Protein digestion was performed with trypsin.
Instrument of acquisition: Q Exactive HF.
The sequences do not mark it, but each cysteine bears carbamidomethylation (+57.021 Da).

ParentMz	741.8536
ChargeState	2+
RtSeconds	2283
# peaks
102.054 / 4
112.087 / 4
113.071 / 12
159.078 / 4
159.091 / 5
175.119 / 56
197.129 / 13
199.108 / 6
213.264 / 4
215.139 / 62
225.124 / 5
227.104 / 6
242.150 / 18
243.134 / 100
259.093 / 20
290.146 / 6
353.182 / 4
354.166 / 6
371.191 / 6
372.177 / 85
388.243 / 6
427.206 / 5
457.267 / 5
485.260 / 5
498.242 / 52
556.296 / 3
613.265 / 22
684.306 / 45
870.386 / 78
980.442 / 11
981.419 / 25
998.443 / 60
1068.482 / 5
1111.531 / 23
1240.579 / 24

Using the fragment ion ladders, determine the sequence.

Converting the precursor at m/z 741.8536 (2+) to neutral mass gives 1481.693 Da.

The y series is read from the C-terminus and starts from water plus a proton (19.018):
y1 175.119: +156.101 = R
y2 290.146: +115.027 = D
y3 427.206: +137.060 = H
y4 498.242: +71.036 = A
y5 613.265: +115.023 = D
y6 684.306: +71.041 = A
y7 870.386: +186.080 = W
y8 998.443: +128.057 = Q
y9 1111.531: +113.088 = L/I
y10 1240.579: +129.048 = E
MH+ - last y ion: 242.12 = a mass that would fit E + L/I, or K + N, or N + Q

Here is the b series, read from the N-terminus and starting from a proton (1.007):
b2 243.134: +242.127 = a mass that would fit E + L/I, or K + N
b3 372.177: +129.043 = E
b4 485.260: +113.083 = L/I

So far the sequence reads [gap 242.127]ELQWADAHDR, with masses in place of the unread parts. L stands for leucine or isoleucine, which have the same mass.

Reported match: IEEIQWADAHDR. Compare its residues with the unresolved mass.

242.127 Da is IE, whose residues add up to 242.127.
Whole peptide: calculated 1481.690 Da, measured 1481.693.

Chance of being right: 0.99
Fragment annotation:
- 102.054: E immonium
- 112.087: R-NH3 immonium
- 159.091: W immonium
- 175.119: y1+
- 215.139: a2+
- 225.124: b2-H2O+
- 242.150: int IQ
- 243.134: b2+
- 259.093: int EE
- 290.146: y2+
- 353.182: int EIQ-H2O
- 354.166: b3-H2O+
- 371.191: int EIQ
- 372.177: b3+
- 427.206: y3+
- 457.267: a4+
- 485.260: b4+
- 498.242: y4+
- 613.265: y5+
- 684.306: y6+
- 870.386: y7+
- 980.442: y8-H2O+
- 981.419: y8-NH3+
- 998.443: y8+
- 1111.531: y9+
- 1240.579: y10+